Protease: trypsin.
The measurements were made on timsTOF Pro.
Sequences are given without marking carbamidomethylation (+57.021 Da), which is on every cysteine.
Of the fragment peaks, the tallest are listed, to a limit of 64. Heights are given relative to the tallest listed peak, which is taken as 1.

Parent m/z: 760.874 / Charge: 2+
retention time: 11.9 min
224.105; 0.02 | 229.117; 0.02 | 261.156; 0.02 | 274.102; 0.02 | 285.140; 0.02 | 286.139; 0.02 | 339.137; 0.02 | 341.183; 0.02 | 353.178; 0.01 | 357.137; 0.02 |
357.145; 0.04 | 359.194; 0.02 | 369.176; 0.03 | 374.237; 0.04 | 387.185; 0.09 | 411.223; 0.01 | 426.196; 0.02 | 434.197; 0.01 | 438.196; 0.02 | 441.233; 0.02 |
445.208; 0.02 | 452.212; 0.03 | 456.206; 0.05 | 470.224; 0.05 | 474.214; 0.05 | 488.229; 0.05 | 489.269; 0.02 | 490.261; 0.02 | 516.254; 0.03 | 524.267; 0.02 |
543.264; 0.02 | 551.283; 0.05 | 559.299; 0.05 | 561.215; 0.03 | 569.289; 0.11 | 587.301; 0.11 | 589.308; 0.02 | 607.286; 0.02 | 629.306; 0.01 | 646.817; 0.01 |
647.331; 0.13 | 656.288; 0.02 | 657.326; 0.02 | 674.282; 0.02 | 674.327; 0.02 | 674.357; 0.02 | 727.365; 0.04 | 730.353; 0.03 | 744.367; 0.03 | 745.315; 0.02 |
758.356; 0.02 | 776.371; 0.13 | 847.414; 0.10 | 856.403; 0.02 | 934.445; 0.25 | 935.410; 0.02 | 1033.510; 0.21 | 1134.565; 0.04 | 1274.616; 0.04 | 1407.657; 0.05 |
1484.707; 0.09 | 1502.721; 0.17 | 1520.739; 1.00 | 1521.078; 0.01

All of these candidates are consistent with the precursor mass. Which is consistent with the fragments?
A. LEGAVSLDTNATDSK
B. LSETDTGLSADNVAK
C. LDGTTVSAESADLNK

C

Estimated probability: 0.99
Marked peaks: 229.117 = b2+ | 261.156 = y2+ | 274.102 = int. DGT | 286.139 = b3+ | 359.194 = a4+ | 369.176 = b4-H2O+ | 374.237 = y3+ | 387.185 = b4+ | 470.224 = b5-H2O+ | 488.229 = b5+ | 489.269 = y4+ | 569.289 = b6-H2O+ | 587.301 = b6+ | 646.817 = y13++ | 647.331 = y6+ | 674.327 = b7+ | 727.365 = b8-H2O+ | 758.356 = y7-H2O+ | 776.371 = y7+ | 847.414 = y8+ | 856.403 = b9-H2O+ | 934.445 = y9+ | 1033.510 = y10+ | 1134.565 = y11+ | 1274.616 = y13-H2O+ | 1407.657 = y14+ | 1520.739 = prec+